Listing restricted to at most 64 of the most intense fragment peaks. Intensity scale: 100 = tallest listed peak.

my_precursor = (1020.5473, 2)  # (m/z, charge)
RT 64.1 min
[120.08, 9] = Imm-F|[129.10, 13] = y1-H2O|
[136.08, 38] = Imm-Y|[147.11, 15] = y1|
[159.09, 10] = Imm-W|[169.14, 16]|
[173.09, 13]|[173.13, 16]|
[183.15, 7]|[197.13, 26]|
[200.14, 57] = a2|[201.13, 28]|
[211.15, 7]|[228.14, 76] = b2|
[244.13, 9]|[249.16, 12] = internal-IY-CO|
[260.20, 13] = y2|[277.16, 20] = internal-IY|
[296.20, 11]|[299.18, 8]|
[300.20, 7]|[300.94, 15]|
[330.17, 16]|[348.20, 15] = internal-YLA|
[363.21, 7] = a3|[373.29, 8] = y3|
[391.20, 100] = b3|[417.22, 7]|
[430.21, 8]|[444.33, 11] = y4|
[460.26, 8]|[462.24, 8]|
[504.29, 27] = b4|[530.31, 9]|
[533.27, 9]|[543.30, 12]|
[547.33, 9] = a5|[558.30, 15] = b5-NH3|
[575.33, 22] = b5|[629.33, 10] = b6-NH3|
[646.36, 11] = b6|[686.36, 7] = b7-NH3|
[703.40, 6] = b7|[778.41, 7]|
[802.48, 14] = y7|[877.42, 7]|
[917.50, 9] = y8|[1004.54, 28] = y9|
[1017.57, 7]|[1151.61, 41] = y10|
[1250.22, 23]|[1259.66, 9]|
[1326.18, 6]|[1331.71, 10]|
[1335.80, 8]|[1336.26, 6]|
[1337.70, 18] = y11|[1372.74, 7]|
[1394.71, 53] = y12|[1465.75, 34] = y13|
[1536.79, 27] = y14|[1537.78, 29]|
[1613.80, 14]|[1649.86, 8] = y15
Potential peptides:
- NIYLAAGWFSDTQEALLK, 90%
Mods: none | Chemical formula: C95H142N22O28 | Error: +21.4 ppm | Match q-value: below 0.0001 | Observed mass: 2039.080 Da

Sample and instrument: Conditions of this sample: material: bacterial cells; medium: meat simulation medium; time: exponential growth phase. The proteins were cleaved with trypsin. How were the spectra acquired? On Q Exactive HF-X, using HCD.